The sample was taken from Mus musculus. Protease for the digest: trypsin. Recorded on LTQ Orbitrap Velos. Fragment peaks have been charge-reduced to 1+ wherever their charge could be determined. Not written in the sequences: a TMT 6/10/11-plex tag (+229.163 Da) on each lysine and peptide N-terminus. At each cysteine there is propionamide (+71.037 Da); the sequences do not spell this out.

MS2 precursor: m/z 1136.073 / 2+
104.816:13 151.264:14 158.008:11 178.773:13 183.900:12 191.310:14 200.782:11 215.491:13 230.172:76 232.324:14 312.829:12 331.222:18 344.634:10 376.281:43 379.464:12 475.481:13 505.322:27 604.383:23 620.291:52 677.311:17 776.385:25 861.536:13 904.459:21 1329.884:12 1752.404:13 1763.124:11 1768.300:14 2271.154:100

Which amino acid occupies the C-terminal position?
Lysine, symbol K.

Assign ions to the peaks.
376.281 y1+ +K; 505.322 y2+ +E; 604.383 y3+ +V; 331.222 b1+ +T; 620.291 b3+ +CD; 677.311 b4+ +G; 776.385 b5+ +V; 904.459 b6+ +Q; 2271.154 prec+; 230.172 cleaved tag

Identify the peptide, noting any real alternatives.
TCDGVQCAFEELVEK
Conf.: 99%

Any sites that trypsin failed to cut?
None were missed.

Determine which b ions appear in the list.
b1, b3, b4, b5 and b6.